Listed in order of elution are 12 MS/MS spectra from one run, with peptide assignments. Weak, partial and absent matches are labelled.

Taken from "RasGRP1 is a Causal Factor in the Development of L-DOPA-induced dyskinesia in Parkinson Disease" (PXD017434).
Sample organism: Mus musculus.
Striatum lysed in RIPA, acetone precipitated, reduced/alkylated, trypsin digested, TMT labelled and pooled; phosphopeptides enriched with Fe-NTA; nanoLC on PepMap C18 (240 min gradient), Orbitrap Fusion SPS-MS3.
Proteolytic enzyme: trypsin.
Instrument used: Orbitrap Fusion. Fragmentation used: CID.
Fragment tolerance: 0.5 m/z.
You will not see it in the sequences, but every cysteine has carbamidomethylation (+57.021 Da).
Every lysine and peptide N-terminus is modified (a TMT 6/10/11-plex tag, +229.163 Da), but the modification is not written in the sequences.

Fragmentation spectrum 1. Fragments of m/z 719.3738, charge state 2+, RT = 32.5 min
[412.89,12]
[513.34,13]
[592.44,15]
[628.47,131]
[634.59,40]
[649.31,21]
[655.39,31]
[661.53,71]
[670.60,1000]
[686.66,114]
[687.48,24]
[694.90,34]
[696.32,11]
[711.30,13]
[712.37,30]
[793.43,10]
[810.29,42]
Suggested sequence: AIVDQRPS(+79.97)SR
Confidence: very low, 25%
Alternative assignments: AIVDQRPSS(+79.97)R (very low, 25%)
Fragment ions (best match):
810.29  y6
628.47  b4
712.37  y6-H3PO4
670.60  parent-H3PO4^2+

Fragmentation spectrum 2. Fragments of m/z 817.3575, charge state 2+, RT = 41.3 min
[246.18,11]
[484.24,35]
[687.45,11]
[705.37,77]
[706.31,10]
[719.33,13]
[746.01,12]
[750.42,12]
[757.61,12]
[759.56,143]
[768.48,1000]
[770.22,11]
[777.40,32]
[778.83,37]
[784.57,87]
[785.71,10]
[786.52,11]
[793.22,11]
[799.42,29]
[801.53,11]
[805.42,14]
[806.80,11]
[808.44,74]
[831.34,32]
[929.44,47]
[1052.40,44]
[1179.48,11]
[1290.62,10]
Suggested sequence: QGS(+79.97)TMDGTTAEAR
Confidence: medium, 75%
Fragment ions:
246.18  y2
705.37  y7
1052.40  y10
929.44  b6
484.24  b3-H3PO4
831.34  b6-H3PO4
1290.62  b11-H3PO4
768.48  parent-H3PO4^2+
808.44  parent-H2O^2+
706.31  y7 isotope

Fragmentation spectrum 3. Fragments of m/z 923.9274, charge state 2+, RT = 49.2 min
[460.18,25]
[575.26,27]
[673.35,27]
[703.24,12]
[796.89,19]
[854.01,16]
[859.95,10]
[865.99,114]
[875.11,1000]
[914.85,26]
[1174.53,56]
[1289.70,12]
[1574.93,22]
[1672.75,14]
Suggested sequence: DDLKEDSS(+79.97)EDR
Confidence: low, 45%
Alternative assignments: DDLKEDS(+79.97)SEDR (low, 40%)
Protein's organism: Mus musculus
Fragment ions (best match):
673.35  y5
460.18  b2
1174.53  b6
1672.75  b10
575.26  y5-H3PO4
1289.70  y9-H3PO4
1574.93  b10-H3PO4
875.11  parent-H3PO4^2+
914.85  parent-H2O^2+

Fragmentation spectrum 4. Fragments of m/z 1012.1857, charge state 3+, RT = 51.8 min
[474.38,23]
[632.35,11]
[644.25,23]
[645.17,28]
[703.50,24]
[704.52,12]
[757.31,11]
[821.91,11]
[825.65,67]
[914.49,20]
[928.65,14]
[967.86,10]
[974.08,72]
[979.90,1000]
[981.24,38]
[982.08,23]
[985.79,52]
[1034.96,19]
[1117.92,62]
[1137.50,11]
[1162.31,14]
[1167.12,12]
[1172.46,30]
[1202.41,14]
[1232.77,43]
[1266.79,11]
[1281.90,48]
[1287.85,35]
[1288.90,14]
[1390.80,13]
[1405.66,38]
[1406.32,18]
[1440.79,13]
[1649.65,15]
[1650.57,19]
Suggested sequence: EN(+0.98)SAAPSPGRPQS(+79.97)ASPAKEEQK
Confidence: medium, 65%
Fragment ions:
1287.85  y7
474.38  b2
703.50  b5
1117.92  y17-H3PO4^2+
1405.66  b12-NH3
979.90  parent-H3PO4^3+
704.52  b5 isotope
1288.90  y7 isotope

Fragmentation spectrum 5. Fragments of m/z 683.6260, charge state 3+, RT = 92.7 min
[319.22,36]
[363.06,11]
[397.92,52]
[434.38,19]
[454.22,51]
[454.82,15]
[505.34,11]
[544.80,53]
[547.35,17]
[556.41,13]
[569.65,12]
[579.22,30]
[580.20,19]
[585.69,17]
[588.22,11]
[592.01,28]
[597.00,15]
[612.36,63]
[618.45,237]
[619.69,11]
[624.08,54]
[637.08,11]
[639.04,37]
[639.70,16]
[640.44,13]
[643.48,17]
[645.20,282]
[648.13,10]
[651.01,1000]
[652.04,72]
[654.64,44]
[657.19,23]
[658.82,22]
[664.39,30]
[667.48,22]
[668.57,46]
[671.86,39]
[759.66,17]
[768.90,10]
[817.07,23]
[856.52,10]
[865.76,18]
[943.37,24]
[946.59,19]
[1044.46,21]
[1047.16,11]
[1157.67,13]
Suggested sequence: S(+79.97)RTAS(+79.97)LTS(+79.97)AASIDGSR
Confidence: very low, 25%
Alternative assignments: S(+79.97)RTAS(+79.97)LT(+79.97)SAASIDGSR (very low, 20%); S(+79.97)RTAS(+79.97)LTSAAS(+79.97)IDGSR (very low, 15%); SRT(+79.97)AS(+79.97)LTS(+79.97)AASIDGSR (very low, 10%)
Fragment ions (best match):
319.22  y3
943.37  y9
1044.46  y10
579.22  y11^2+
397.92  b5-H3PO4^2+
454.22  b6-H3PO4^2+
624.08  b9-H3PO4^2+
817.07  b13-H3PO4^2+
651.01  parent-H3PO4^3+

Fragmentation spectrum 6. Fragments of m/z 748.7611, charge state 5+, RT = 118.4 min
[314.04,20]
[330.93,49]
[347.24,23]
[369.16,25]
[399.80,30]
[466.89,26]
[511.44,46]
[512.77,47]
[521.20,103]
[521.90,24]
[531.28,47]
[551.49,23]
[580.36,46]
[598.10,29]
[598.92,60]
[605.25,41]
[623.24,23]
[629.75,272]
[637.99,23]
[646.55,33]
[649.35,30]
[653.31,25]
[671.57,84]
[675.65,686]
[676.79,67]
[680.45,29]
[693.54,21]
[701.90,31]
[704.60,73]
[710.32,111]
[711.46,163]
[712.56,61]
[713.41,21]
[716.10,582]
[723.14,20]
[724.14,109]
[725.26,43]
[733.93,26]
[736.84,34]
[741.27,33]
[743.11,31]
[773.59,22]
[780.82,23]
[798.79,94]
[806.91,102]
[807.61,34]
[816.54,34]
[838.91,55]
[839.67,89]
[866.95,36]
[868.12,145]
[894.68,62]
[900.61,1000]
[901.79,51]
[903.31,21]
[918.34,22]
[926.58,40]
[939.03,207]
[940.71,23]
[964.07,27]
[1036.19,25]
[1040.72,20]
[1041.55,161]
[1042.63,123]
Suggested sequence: APISLSQDPS(+79.97)PPLNGSTTSCGPDRRTPS(+79.97)PK as its M+1 isotope
Confidence: very low, 30%
Alternative assignments: APISLSQDPSPPLN(+0.98)GSTTSCGPDRRT(+79.97)PS(+79.97)PK (very low, 10%); APISLSQDPS(+79.97)PPLNGSTTSCGPDRRT(+79.97)PSPK as its M+1 isotope (very low, 10%)
Fragment ions (best match):
868.12  y21^3+
511.44  b3
711.46  b5
798.79  b6
926.58  b7
1041.55  b8
693.54  b5-H2O
712.56  b5 isotope
1042.63  b8 isotope

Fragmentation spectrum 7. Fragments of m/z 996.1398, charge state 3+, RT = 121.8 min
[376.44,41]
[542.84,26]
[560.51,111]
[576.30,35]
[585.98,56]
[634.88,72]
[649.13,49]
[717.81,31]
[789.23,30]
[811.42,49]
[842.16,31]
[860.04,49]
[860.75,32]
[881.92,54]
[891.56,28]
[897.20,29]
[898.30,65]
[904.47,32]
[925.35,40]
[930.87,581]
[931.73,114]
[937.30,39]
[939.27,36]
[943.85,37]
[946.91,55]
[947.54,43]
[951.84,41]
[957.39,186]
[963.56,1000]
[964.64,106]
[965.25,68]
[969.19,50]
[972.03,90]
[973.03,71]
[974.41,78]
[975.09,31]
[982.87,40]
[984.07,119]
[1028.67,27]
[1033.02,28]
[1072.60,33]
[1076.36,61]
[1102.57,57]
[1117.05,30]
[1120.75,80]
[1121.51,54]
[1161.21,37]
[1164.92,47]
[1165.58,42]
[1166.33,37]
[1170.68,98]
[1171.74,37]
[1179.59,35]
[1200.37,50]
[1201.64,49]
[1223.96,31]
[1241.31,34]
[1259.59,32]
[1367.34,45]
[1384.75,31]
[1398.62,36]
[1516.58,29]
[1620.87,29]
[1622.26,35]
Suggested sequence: TESVTSGPLS(+79.97)PEGS(+79.97)PSKS(+79.97)PSK
Confidence: low, 60%
Alternative assignments: TESVTSGPLS(+79.97)PEGS(+79.97)PS(+79.97)KSPSK (very low, 10%); TES(+79.97)VTSGPLSPEGS(+79.97)PSKS(+79.97)PSK (very low, 5%); T(+79.97)ESVTSGPLSPEGS(+79.97)PSKS(+79.97)PSK (very low, 5%)
Protein's organism: Mus musculus
Fragment ions (best match):
376.44  y1
560.51  y3
1120.75  y16^2+
891.56  b7
1164.92  b18-H3PO4^2+
1170.68  y7-H3PO4 or b10-H3PO4
963.56  parent-H3PO4^3+

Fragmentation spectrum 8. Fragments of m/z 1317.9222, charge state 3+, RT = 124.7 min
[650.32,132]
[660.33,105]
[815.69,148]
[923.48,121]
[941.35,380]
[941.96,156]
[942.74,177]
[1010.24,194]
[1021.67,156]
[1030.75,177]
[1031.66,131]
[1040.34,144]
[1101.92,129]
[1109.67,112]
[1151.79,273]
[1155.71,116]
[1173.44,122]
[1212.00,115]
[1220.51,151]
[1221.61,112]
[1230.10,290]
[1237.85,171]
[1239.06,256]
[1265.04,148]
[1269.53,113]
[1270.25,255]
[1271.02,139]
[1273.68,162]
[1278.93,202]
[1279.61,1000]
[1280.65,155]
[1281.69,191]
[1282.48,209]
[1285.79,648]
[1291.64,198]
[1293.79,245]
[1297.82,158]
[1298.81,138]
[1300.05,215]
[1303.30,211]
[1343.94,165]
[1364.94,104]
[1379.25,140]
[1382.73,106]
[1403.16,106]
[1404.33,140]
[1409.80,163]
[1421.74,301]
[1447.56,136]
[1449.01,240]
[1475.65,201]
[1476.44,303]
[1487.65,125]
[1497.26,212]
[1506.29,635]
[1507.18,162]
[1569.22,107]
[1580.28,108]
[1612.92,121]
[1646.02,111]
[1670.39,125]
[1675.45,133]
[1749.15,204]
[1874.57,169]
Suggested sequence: GEHSSTLPASTPSYTSGTSPTSLSSLEEDSDSS(+79.97)PSR as its M+1 isotope
Confidence: very low, 25%
Alternative assignments: GEHSSTLPASTPSYTSGTS(+79.97)PTSLSSLEEDSDSSPSR as its M+1 isotope (very low, 10%); GEHSSTLPASTPSYTSGTSPTSLSSLEEDSDS(+79.97)SPSR as its M+1 isotope (very low, 5%); GEHSSTLPASTPSYTSGTSPTSLSS(+79.97)LEEDSDSSPSR as its M+1 isotope (very low, 5%)
Fragment ions (best match):
1475.65  y13
1421.74  y27^2+
1612.92  y31^2+
941.35  b7
1109.67  b9
1297.82  b11
1239.06  b23^2+
1282.48  b24^2+
1569.22  b29^2+
923.48  b7-H2O
1278.93  y24^2+ or y25-H3PO4^2+
1298.81  b11 isotope

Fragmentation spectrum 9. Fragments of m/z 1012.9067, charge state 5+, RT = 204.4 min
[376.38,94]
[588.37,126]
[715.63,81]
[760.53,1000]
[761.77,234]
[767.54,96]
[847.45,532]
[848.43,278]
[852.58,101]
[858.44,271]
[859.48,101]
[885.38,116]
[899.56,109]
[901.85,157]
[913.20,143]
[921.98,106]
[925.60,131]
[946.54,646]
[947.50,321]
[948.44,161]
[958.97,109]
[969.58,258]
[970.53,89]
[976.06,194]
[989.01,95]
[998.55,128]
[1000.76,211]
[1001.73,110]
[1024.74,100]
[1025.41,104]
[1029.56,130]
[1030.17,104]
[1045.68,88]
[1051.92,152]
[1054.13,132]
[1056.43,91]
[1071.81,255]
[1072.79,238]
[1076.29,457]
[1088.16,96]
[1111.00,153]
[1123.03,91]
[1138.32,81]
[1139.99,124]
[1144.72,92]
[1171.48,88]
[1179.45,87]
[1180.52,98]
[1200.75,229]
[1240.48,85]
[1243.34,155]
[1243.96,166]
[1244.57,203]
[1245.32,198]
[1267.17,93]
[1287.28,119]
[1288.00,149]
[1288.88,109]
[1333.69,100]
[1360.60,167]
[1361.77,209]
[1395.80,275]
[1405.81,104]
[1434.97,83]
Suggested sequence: TQEPAEPQKDELLGFTDQSFS(+79.97)PEDAESLSVLSVVSPDTAK as its M+1 isotope
Confidence: low, 40%
Alternative assignments: TQEPAEPQKDELLGFTDQSFSPEDAESLS(+79.97)VLSVVSPDTAK as its M+1 isotope (very low, 15%); TQEPAEPQKDELLGFTDQSFSPEDAES(+79.97)LSVLSVVSPDTAK as its M+1 isotope (very low, 15%); TQEPAEPQKDELLGFTDQSFSPEDAESLSVLS(+79.97)VVSPDTAK as its M+1 isotope (very low, 10%)
Fragment ions (best match):
376.38  y1
760.53  y5
847.45  y6
946.54  y7
1045.68  y8
1244.57  y21^2+
1288.00  y22^2+
588.37  b3
885.38  b6
913.20  b12^2+
969.58  b13^2+
1071.81  b15^2+
1287.28  b19^2+
848.43  y6 isotope
947.50  y7 isotope

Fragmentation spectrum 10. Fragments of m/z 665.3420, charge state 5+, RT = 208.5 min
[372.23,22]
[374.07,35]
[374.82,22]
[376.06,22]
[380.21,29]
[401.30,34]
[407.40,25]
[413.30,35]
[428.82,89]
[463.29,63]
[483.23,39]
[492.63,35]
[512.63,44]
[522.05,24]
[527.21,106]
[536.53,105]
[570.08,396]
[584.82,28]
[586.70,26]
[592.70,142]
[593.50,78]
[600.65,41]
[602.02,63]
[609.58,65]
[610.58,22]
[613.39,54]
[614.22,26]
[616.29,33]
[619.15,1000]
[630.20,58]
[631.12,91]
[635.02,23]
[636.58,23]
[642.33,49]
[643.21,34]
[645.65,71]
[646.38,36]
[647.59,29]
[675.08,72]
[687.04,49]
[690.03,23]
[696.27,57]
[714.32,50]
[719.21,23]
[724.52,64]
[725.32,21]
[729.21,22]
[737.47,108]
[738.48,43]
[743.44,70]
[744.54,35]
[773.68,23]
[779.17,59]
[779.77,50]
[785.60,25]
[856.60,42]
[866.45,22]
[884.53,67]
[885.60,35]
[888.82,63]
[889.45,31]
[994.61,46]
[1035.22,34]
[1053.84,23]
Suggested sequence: EAEALLQSMGLTTDSPIVPPPMS(+79.97)PSSK as its M+1 isotope
Confidence: fairly high, 85%
Cleavages seen: 5 of 26 | Protein's organism: Mus musculus
Fragment ions:
463.29  y2
743.44  b5
856.60  b6
428.82  b6^2+
536.53  b8^2+
737.47  b12^2+
570.08  y9-H3PO4^2+ or y8^2+
619.15  y9^2+ or y10-H3PO4^2+
744.54  b5 isotope

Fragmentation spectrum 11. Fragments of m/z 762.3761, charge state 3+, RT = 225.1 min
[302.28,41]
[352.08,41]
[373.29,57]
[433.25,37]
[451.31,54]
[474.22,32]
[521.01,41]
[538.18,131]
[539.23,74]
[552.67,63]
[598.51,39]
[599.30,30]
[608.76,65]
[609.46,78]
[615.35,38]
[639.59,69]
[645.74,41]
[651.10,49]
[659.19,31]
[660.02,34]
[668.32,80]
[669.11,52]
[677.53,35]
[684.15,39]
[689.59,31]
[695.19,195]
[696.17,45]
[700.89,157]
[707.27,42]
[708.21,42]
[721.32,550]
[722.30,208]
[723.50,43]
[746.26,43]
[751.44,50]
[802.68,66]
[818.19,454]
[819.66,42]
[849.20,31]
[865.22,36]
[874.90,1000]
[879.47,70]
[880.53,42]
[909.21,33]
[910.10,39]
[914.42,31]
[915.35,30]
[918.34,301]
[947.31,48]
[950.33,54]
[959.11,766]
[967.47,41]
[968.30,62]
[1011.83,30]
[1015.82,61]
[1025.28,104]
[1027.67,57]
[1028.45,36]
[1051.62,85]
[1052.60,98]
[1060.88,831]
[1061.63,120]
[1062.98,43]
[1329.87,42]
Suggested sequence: GAS(+79.97)PVPESSLTADLLSVDAF
Confidence: fairly high, 90%
Precursor mass error: -0.6 ppm | Cleavages seen: 9 of 19 | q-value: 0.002 | Protein's organism: Mus musculus | Specificity: one end was not made by the enzyme
Fragment ions:
352.08  y3
451.31  y4
538.18  y5
879.47  y8
721.32  b5
668.32  b11^2+
818.19  b14^2+
874.90  b15^2+
967.47  b17^2+
1025.28  b18^2+
1060.88  b19^2+
433.25  y4-H2O
695.19  b12-H2O^2+ or b12-NH3^2+
918.34  b16^2+ or b17-H3PO4^2+
1051.62  b19-H2O^2+ or y10
722.30  b5 isotope
880.53  y8 isotope

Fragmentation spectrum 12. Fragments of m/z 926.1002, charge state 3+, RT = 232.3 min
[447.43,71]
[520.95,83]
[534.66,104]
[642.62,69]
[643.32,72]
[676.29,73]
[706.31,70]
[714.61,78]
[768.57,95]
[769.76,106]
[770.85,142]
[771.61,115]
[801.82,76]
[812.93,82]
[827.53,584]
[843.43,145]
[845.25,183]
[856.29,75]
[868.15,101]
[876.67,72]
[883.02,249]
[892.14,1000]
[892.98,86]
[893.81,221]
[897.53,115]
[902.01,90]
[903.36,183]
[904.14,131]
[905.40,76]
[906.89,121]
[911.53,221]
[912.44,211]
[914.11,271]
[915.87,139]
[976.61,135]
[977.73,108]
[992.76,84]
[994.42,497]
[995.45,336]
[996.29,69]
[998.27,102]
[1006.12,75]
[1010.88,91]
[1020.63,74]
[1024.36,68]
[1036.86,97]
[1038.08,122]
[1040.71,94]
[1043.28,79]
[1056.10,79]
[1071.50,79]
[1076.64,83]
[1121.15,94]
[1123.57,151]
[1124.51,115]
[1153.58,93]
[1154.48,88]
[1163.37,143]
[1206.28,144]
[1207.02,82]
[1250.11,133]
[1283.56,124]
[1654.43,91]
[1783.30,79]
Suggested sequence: ASSPPY(+79.97)GALEEELEPEPSAFSFL
Confidence: medium, 80%
Alternative assignments: ASS(+79.97)PPYGALEEELEPEPSAFSFL (very low, 10%)
Protein's organism: Mus musculus
Fragment ions (best match):
768.57  y7
897.53  y8
994.42  y9
1123.57  y10
1040.71  b8
520.95  b8^2+
1153.58  b9
706.31  b11^2+
770.85  b12^2+
827.53  b13^2+
892.14  b14^2+
1206.28  b20^2+
883.02  b14-H2O^2+
447.43  a3
995.45  y9 isotope
1124.51  y10 isotope